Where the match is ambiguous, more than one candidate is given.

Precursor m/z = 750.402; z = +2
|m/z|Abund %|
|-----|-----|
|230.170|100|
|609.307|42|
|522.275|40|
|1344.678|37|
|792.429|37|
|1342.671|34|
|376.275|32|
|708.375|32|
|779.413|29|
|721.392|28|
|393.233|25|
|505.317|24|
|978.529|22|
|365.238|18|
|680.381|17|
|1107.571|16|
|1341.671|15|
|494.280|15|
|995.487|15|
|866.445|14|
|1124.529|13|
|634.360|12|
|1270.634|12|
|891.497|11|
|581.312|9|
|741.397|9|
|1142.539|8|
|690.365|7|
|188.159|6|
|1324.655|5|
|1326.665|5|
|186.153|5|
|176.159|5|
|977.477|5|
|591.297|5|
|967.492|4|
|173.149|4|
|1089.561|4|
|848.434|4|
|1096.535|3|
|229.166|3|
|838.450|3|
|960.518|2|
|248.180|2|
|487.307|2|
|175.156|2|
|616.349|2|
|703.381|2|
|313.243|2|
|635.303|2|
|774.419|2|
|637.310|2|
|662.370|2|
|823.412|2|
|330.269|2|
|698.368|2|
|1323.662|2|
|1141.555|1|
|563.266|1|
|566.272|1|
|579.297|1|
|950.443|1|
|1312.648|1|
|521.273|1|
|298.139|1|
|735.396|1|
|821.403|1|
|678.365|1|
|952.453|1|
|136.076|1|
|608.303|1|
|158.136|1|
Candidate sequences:
  [+229.1629]-YESVASEEK[+229.1629]: 0.99
Mods: a TMT 6/10/11-plex tag on the N-terminus and a TMT 6/10/11-plex tag on K9; Monoisotopic mass: 1498.7921 Da; Bond coverage: 8 of 8; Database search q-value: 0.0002; Precursor neutral mass: 1498.789 Da
Labelled peaks:
230.170,tag ion
609.307,b3
522.275,b2
792.429,y5
376.275,y1
708.375,b4
779.413,b5
721.392,y4
393.233,b1
505.317,y2
978.529,y7
365.238,a1
680.381,a4
1107.571,y8
494.280,a2
995.487,b7
866.445,b6
1124.529,b8
634.360,y3
891.497,y6
581.312,a3
741.397,prec-H2O²⁺
690.365,b4-H2O
977.477,b7-H2O
591.297,b3-H2O
967.492,a7
1089.561,y8-H2O
848.434,b6-H2O
1096.535,a8
838.450,a6
960.518,y7-H2O
487.307,y2-H2O
616.349,y3-H2O
703.381,y4-H2O
774.419,y5-H2O
136.076,Imm-Y

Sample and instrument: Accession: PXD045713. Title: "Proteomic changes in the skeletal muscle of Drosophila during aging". The sample was obtained from Drosophila melanogaster. Sample details: run type: fraction series; strain: w1118; material: thorax (skeletal muscle), male; mixed conditions: age 1 week and 8 weeks; fraction: 2. Cleavage enzyme: trypsin. Recorded with HCD fragmentation (instrument: Orbitrap Fusion).